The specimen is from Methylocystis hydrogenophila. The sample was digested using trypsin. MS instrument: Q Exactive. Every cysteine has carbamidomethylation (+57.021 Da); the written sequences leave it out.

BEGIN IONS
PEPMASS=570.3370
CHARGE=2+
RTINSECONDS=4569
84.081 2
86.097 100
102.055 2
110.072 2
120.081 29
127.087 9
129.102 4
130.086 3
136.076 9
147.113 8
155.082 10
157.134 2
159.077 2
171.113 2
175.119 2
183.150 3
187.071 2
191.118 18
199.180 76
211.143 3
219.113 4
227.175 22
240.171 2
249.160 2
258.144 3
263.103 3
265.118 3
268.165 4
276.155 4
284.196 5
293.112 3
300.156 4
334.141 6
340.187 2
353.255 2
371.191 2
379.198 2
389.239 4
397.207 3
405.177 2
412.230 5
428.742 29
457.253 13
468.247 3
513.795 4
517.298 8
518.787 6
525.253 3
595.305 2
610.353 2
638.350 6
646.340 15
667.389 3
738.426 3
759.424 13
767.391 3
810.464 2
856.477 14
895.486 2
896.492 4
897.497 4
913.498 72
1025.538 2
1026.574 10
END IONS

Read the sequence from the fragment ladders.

Charge 2+ and m/z 570.3370 put the neutral mass of the precursor at 1138.659 Da.

Series: y; read from: C-terminus; start: water plus a proton (19.018):
y1 147.113: +128.095 = K
y2 276.155: +129.042 = E
y3 389.239: +113.084 = L/I
y4 517.298: +128.059 = Q
y5 646.340: +129.042 = E
y6 759.424: +113.084 = L/I
y7 856.477: +97.053 = P
y8 913.498: +57.021 = G
y9 1026.574: +113.076 = L/I
Delta mass, final y ion to intact peptide (MH+): 113.09 = L/I

The b ladder begins at 1.007 (a proton) and is read from the N-terminus:
b2 227.175: +226.168 = tentatively L/I + L/I
b3 284.196: +57.021 = G

With a calculated mass of 1138.660 Da, LLGPLEQLEK is the matched peptide. These steps cannot tell L from I.

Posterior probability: 99%
Ion assignments:
84.081 → K-NH3 immonium
86.097 → L/I immonium
102.055 → E immonium
127.087 → int. GP-CO
129.102 → y1-H2O
130.086 → y1-NH3
147.113 → y1
155.082 → int. GP
171.113 → int. LG
183.150 → int. PL-CO
199.180 → a2
211.143 → int. PL
227.175 → b2
258.144 → y2-H2O
268.165 → int. LGP
276.155 → y2
284.196 → b3
340.187 → int. PLE
371.191 → int. LEQ
389.239 → y3
397.207 → int. GPLE
428.742 → y7^2+
457.253 → y8^2+
468.247 → int. PLEQ
513.795 → y9^2+
517.298 → y4
646.340 → y5
759.424 → y6
856.477 → y7
895.486 → y8-H2O
913.498 → y8
1026.574 → y9
Apparently also in the isolation window: AFDAIYESAAAAIHQK/3 at m/z 569.29, with b2 219.113, b3 334.141, b4 405.177, y3 412.230, y6 667.389, y7 738.426, y9 896.492, y10 1025.538